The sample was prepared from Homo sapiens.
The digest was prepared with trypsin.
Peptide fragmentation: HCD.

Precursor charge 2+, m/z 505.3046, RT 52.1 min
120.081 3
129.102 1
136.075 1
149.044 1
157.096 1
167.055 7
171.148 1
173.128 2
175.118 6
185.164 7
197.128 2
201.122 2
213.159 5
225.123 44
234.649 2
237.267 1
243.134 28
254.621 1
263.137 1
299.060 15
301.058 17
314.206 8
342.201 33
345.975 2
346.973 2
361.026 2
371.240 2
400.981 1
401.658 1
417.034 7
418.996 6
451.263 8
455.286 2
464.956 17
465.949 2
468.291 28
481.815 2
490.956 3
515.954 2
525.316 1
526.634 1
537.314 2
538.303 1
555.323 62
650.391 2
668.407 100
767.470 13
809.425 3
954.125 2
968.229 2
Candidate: [+42.0106]-SLVISPPVR
Match probability: 99%
Other contenders: none close
Elemental formula: C46H80N12O13; Theoretical neutral mass: 1008.5968 Da; Precursor mass error: -2.1 ppm; Share of listed intensity explained: 76%; Protein match: Bridging integrator 2 (BIN2, Q9UBW5); Organism: Homo sapiens; Neutral mass: 1008.595 Da; Stretches of unproven order: S1-L2, P7-V8
Peak identities: 173.128 int IS-CO; 175.118 y1; 185.164 int LV-CO; 197.128 int PV; 201.122 int IS; 213.159 int LV; 225.123 b2-H2O; 234.649 y4 2+; 243.134 b2; 314.206 a3; 342.201 b3; 371.240 y3; 451.263 y4-NH3; 455.286 b4; 468.291 y4; 537.314 y5-H2O; 555.323 y5; 650.391 y6-H2O; 668.407 y6; 767.470 y7